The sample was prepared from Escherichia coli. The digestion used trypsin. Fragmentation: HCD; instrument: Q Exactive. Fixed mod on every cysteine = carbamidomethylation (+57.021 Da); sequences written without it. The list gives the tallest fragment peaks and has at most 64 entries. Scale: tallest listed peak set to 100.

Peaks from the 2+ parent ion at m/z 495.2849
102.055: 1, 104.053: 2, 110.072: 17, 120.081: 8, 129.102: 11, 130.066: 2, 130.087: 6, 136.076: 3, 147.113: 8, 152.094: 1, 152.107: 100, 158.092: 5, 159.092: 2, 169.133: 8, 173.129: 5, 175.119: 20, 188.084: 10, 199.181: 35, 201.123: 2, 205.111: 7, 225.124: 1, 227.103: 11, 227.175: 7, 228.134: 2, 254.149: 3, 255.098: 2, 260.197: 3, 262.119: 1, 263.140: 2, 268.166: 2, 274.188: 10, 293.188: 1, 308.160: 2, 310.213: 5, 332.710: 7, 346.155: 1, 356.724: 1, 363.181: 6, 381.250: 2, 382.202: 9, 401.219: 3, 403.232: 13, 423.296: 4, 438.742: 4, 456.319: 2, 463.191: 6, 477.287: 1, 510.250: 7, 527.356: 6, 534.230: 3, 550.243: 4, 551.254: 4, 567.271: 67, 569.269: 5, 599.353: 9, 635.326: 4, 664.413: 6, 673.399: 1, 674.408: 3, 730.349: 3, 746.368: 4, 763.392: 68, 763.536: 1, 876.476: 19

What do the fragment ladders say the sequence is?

From precursor m/z 495.2849 and charge 2+, the neutral mass comes to 988.555 Da.

y series, read from the C-terminus, starting from water plus a proton (19.018):
y1 175.119: +156.101 = R
y3 363.181: +188.062 = a gap, perhaps G + M, or S + T
y4 510.250: +147.069 = F
y5 567.271: +57.021 = G
y? 763.392: +196.121 = a gap, perhaps P + V
y? 876.476: +113.084 = L/I
Step from the final y ion to the whole peptide (MH+): 113.09 = L/I

Starting from a proton (1.007), the b series reads from the N-terminus:
b2 227.175: +226.168 = perhaps L/I + L/I
b? 423.296: +196.121 = a gap, perhaps P + V

These singly charged ions give only part of the sequence: LL{196.121}GF{188.062}R. Any L could be I.

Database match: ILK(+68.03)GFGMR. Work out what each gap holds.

196.121 = K(+68.03) (calculated 196.121)
188.062 = GM (calculated 188.062)
Total: 988.553 Da calculated, 988.555 Da from the precursor.

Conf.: confident
Peak labels:
175.119,y1
363.181,y3
510.250,y4
567.271,y5
763.392,y6
382.202,y6^2
876.476,y7
438.742,y7^2
227.175,b2
423.296,b3
158.092,y1-NH3
346.155,y3-NH3
550.243,y5-NH3
746.368,y6-NH3
199.181,a2
254.149,internal K(+68.03)G
262.119,internal GFG
310.213,internal LK(+68.03)
401.219,internal K(+68.03)GF
104.053,M immonium
120.081,F immonium